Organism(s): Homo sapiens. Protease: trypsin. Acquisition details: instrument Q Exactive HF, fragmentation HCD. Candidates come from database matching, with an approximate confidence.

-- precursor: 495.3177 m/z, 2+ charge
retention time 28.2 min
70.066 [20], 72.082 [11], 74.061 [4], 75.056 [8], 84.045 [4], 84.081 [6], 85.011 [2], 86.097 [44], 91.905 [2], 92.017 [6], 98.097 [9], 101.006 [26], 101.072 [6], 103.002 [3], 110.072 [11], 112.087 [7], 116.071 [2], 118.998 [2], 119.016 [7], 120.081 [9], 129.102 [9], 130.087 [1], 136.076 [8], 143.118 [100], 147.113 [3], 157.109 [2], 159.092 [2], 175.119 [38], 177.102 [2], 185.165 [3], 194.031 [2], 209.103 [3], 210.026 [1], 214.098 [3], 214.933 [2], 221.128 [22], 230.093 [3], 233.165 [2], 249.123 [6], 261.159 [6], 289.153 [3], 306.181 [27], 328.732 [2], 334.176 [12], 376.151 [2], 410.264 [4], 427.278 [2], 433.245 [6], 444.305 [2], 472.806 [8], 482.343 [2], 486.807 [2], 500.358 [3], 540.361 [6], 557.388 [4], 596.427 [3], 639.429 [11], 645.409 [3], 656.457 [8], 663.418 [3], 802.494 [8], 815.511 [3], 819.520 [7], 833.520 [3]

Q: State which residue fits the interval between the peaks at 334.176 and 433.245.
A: The peaks are 99.069 apart, matching valine (V) with residue mass 99.068.

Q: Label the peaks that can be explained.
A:
| m/z | ion |
|---|---|
| 175.119 | y1 +R |
| 444.305 | y3 +LR |
| 557.388 | y4 +L |
| 656.457 | y5 +V |
| 328.732 | y5 2+ |
| 819.520 | y6 +Y |
| 410.264 | y6 2+ |
| 334.176 | b2 +[+57.0215]-IY |
| 433.245 | b3 +V |
| 815.511 | b6 +LLR |
| 157.109 | y1-H2O |
| 427.278 | y3-NH3 |
| 540.361 | y4-NH3 |
| 639.429 | y5-NH3 |
| 802.494 | y6-NH3 |
| 143.118 | a1 |
| 306.181 | a2 |
| 486.807 | parent-NH3 2+ |
| 482.343 | internal VLLR |
| 72.082 | imm V |
| 86.097 | imm L/I |
| 112.087 | imm R-NH3 |
| 136.076 | imm Y |

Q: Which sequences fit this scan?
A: [+57.0215]-IYVLLRR (prob. 0.85)

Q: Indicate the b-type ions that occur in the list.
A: b2, b3 and b6.

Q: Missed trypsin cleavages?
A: The peptide has 1, after R6.

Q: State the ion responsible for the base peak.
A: m/z: 143.118 | Ion: a1 | Description: the first residue (I), charge 1+, minus CO

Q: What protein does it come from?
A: Enhancer of rudimentary homolog (ERH, P84090), residues 91 to 97.